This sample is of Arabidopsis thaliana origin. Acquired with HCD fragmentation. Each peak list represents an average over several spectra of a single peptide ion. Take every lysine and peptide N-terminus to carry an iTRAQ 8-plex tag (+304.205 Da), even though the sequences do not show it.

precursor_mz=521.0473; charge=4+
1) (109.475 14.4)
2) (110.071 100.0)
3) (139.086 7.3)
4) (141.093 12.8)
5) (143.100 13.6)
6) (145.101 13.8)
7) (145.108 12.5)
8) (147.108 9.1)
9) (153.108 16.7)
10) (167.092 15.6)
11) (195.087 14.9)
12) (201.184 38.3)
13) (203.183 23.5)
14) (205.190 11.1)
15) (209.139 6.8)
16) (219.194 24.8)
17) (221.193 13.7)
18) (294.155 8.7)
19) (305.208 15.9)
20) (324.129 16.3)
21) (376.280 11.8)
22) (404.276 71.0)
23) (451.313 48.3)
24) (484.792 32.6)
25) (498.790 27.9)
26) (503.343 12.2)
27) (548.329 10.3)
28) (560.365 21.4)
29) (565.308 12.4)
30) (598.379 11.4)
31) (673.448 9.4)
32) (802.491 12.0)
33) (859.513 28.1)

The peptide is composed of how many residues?
Peptide length = 13 residues.

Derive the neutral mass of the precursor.
Take the m/z, subtract 1.00728, multiply what remains by 4, and you get 2080.160 Da.

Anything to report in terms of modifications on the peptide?
No modifications to list.

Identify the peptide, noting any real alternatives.
1. VVGLEGHVMEQFK: 0.99

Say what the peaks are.
110.071,immonium H
167.092,int GH-CO
195.087,int GH
294.155,int GHV
305.208,whole tag
324.129,int EGH
376.280,a1
404.276,b1
451.313,y1
498.790,b7^2
503.343,b2
560.365,b3
598.379,y2
673.448,b4
802.491,b5
859.513,b6